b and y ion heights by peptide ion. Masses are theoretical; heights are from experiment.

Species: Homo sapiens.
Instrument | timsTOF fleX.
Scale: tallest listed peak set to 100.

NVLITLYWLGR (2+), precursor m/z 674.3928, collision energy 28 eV
- 327.203: 100% b3
- 440.287: 55% b4
- 531.304: 20% y4
- 541.334: 45% b5
- 654.419: 22% b6
- 694.367: 56% y5
- 807.451: 44% y6
- 817.482: 40% b7
- 908.499: 61% y7
- 1003.561: 25% b8
- 1021.583: 92% y8
- 1116.645: 29% b9
- 1134.667: 41% y9
- 1173.667: 45% b10

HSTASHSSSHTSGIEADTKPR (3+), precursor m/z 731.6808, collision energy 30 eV
- 326.146: 66% b3
- 501.314: 23% y4
- 510.218: 81% b10++
- 656.336: 100% y12++
- 687.378: 66% y6
- 816.421: 28% y7
- 846.864: 78% b17++
- 1019.429: 72% b10
- 1073.559: 55% y10
- 1174.606: 55% y11

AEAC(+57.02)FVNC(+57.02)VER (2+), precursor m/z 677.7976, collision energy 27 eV
- 201.087: 42% b2
- 272.124: 88% b3
- 403.230: 68% y3
- 432.155: 85% b4
- 563.261: 62% y4
- 579.223: 100% b5
- 677.304: 64% y5
- 678.292: 51% b6
- 776.372: 44% y6
- 792.334: 10% b7
- 923.440: 37% y7
- 1083.471: 87% y8
- 1154.508: 50% y9
- 1180.476: 33% b10

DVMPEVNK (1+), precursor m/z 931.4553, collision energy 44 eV
- 360.224: 74% y3
- 489.267: 81% y4
- 572.238: 87% b5
- 586.320: 100% y5
- 671.307: 80% b6
- 717.360: 39% y6
- 785.350: 39% b7

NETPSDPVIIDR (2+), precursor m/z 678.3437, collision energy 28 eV
- 244.093: 37% b2
- 644.252: 100% b6
- 712.435: 37% y6
- 827.462: 49% y7
- 1011.547: 40% y9
- 1112.595: 43% y10

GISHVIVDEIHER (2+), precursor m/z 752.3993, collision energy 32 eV
- 304.162: 26% y2
- 395.204: 32% b4
- 441.220: 45% y3
- 494.272: 45% b5
- 554.305: 32% y4
- 607.356: 16% b6
- 683.347: 70% y5
- 706.425: 30% b7
- 798.374: 100% y6
- 821.452: 34% b8
- 897.442: 83% y7
- 950.494: 29% b9
- 1010.527: 91% y8
- 1063.578: 53% b10
- 1109.595: 40% y9
- 1200.637: 39% b11
- 1329.680: 29% b12

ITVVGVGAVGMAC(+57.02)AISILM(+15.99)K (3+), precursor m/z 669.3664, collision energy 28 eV
- 314.207: 41% b3
- 407.232: 38% y3
- 413.276: 65% b4
- 476.254: 38% y8++
- 569.366: 74% b6
- 605.803: 30% y11++
- 607.348: 100% y5
- 626.387: 59% b7
- 655.337: 41% y12++
- 697.424: 56% b8
- 719.367: 52% y14++
- 720.432: 52% y6
- 791.470: 30% y7
- 796.493: 41% b9
- 797.412: 66% y16++
- 846.946: 30% y17++
- 853.514: 23% b10
- 896.480: 46% y18++
- 951.500: 23% y8
- 1022.537: 20% y9
- 1055.592: 34% b12
- 1153.578: 41% y10
- 1286.660: 27% b14

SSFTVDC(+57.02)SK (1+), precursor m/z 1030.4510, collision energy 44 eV
- 394.175: 100% y3
- 423.187: 62% b4
- 509.202: 80% y4
- 522.256: 67% b5
- 608.271: 76% y5
- 709.319: 49% y6
- 856.387: 47% y7
- 884.345: 55% b8

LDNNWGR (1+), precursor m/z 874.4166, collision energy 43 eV
- 457.204: 47% b4
- 643.283: 31% b5
- 646.306: 100% y5
- 700.305: 59% b6
- 761.333: 42% y6

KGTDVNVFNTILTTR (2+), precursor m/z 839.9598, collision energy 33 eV
- 276.167: 53% y2
- 402.198: 38% b4
- 501.267: 95% b5
- 615.310: 53% b6
- 704.430: 22% y6
- 714.378: 100% b7
- 818.473: 76% y7
- 861.446: 85% b8
- 965.541: 60% y8
- 1064.610: 35% y9
- 1178.653: 39% y10
- 1277.721: 51% y11
- 1302.705: 58% b12
- 1493.796: 39% y13

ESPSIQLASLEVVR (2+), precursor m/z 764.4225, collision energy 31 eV
- 514.251: 100% b5
- 702.414: 91% y6
- 755.393: 62% b7
- 773.452: 51% y7
- 826.430: 86% b8
- 886.536: 87% y8
- 1014.594: 31% y9
- 1127.678: 45% y10

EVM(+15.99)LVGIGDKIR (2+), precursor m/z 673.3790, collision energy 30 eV
- 376.154: 96% b3
- 416.298: 41% y3
- 489.238: 60% b4
- 588.306: 43% b5
- 588.346: 39% y5
- 645.328: 29% b6
- 701.430: 100% y6
- 758.412: 12% b7
- 758.452: 78% y7
- 857.520: 26% y8
- 930.460: 30% b9
- 970.604: 6% y9

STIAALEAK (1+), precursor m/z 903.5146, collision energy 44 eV
- 444.245: 78% b5
- 460.277: 70% y4
- 531.314: 75% y5
- 557.329: 100% b6
- 686.372: 58% b7

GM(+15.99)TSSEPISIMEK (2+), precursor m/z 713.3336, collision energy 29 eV
- 607.312: 28% y5
- 609.218: 100% b6
- 1033.523: 34% y9
- 1120.555: 46% y10
- 1221.603: 63% y11